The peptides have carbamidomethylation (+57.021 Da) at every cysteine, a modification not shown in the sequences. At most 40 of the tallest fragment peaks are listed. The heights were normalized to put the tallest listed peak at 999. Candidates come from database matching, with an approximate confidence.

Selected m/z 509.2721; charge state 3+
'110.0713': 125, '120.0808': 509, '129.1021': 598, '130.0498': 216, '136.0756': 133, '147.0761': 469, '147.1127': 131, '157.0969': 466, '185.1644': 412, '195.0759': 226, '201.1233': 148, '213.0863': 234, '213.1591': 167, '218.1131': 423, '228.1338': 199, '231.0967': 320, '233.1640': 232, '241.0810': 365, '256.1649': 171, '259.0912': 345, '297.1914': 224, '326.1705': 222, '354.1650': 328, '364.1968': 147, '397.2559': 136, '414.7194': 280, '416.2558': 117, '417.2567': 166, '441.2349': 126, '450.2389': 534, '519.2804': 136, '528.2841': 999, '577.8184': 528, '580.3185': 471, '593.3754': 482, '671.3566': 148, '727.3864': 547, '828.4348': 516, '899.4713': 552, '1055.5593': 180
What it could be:
- EEIVGVATFYNRK (prob. 99%)
Elemental formula: C69H108N18O21 | Intensity explained: 73% | Bond coverage: 9 of 12 | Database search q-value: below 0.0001 | Residues the ladder does not order: G5-V6, N11-R12
Ions assigned:
'110.0713': 125 <none>, '120.0808': 509 <immonium F>, '129.1021': 598 <y1-18>, '130.0498': 216 <none>, '136.0756': 133 <immonium Y>, '147.0761': 469 <none>, '147.1127': 131 <y1>, '157.0969': 466 <int. VG>, '185.1644': 412 <int. IV-28>, '195.0759': 226 <none>, '201.1233': 148 <none>, '213.0863': 234 <none>, '213.1591': 167 <int. IV>, '218.1131': 423 <none>, '228.1338': 199 <int. GVA>, '231.0967': 320 <a2>, '233.1640': 232 <none>, '241.0810': 365 <b2-18>, '256.1649': 171 <int. VGV>, '259.0912': 345 <b2>, '297.1914': 224 <none>, '326.1705': 222 <none>, '354.1650': 328 <b3-18>, '364.1968': 147 <y5^2>, '397.2559': 136 <none>, '414.7194': 280 <y6^2>, '416.2558': 117 <none>, '417.2567': 166 <y3>, '441.2349': 126 <y7-18^2>, '450.2389': 534 <y7^2>, '519.2804': 136 <y9-18^2>, '528.2841': 999 <y9^2>, '577.8184': 528 <y10^2>, '580.3185': 471 <y4>, '593.3754': 482 <none>, '671.3566': 148 <none>, '727.3864': 547 <y5>, '828.4348': 516 <y6>, '899.4713': 552 <y7>, '1055.5593': 180 <y9>

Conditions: Derived from Mus musculus. Recorded for this sample: material: retina; genotype: wild type; health: healthy; time: postnatal day 38; setting: dark rearing to postnatal day 28, then cyclic light rearing for 9 days; sex: male. Digestion protease: trypsin. The instrument was Q Exactive, and the fragmentation method was HCD.